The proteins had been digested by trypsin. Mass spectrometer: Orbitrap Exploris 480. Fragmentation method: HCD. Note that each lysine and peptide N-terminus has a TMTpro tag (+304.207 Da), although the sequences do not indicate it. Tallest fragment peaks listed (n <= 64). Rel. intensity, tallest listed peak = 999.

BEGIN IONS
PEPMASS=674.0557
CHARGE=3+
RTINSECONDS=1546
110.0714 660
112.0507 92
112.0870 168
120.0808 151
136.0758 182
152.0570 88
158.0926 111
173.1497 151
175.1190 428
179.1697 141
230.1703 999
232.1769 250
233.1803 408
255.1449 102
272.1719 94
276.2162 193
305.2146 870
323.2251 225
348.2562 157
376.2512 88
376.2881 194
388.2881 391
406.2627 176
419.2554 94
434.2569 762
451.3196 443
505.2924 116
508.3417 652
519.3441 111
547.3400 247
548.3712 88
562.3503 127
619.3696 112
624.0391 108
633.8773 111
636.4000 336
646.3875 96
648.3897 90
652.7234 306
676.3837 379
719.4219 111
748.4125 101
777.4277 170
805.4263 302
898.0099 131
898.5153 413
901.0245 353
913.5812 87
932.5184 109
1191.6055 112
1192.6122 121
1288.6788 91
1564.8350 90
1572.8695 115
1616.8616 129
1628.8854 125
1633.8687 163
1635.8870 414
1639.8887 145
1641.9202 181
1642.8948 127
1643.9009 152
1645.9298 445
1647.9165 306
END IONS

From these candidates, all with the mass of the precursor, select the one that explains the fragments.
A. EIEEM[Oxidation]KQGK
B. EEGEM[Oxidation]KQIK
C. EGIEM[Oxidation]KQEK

Candidate A, EIEEM[Oxidation]KQGK. The matched b and y ions number 7 for A, 3 for B and 2 for C.

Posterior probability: 99%
Annotated peaks:
ion	m/z
y_1	451.3196
y_2	508.3417
y_3	636.4000
b_1	434.2569
b_2	547.3400
b_3	676.3837
b_4	805.4263
y_3-17	619.3696
a_1	406.2627
a_2	519.3441
a_3	648.3897
a_4	777.4277
prec-64^3	652.7234
intact tag	305.2146